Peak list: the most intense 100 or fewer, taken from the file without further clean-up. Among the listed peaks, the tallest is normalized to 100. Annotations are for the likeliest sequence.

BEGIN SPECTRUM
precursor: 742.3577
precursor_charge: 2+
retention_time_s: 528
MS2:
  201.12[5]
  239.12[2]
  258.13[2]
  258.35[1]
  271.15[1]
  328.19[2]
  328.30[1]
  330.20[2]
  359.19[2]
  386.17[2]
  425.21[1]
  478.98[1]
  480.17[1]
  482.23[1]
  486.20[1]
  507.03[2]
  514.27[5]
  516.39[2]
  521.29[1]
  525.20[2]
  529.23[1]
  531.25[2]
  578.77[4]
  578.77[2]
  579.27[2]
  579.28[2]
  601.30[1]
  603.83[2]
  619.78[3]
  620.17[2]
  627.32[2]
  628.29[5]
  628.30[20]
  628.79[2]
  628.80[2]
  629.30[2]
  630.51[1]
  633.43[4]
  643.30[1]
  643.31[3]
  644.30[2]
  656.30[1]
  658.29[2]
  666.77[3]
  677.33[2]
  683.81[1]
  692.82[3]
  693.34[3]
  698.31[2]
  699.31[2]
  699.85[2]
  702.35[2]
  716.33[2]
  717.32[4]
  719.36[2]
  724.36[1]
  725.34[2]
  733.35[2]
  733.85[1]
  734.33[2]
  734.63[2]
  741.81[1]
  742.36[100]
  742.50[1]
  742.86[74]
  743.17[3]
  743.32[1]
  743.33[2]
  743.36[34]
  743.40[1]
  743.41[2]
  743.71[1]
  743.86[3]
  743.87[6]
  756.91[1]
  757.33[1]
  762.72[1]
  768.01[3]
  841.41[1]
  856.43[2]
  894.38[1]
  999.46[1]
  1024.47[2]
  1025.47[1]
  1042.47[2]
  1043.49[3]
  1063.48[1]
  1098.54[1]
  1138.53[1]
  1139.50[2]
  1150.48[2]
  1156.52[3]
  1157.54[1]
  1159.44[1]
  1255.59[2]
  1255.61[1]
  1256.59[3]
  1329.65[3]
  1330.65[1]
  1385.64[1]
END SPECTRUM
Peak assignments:
y3+ 386.17
y4+ 514.27
y5+ 643.30
y7+ 856.43
y9+ 1042.47
y10+ 1156.52
y10++ 578.77
y11+ 1255.59
y11++ 628.30
y12++ 692.82
b3+ 328.19
b6+ 628.29
b8+ 841.41
b10+ 1098.54
y6-H2O+ 724.36
y6-NH3+ 725.34
y9-H2O+ 1024.47
y10-H2O+ 1138.53
y10-NH3+ 1139.50
y11-NH3++ 619.78
y12-H2O++ 683.81
b4-NH3+ 425.21
b5-NH3+ 482.23
b12-NH3++ 656.30
a2+ 201.12
parent-H2O++ 733.35
parent++ 742.36
internal KET 359.19
y10++ iso1 579.27
y11++ iso1 628.80
parent-H2O++ iso1 733.85
parent++ iso1 742.86
y9-H2O+ iso1 1025.47
y10+ iso1 1157.54
y11+ iso1 1256.59
Sequence: VEVNGENVEKETH
ID confidence: very high
Mods: none
Chemical formula: C61H98N18O25
Calculated mass: 1482.6951 Da
Mass error: +3.9 ppm
Matched intensity: 63%
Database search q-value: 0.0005

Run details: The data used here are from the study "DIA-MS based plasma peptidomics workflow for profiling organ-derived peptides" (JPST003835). The specimen is from Mus musculus. Sample conditions: material: liver; extract: endogenous peptide extract. No enzymatic digestion preceded the measurement of these peptides. Acquisition instrument: timsTOF HT.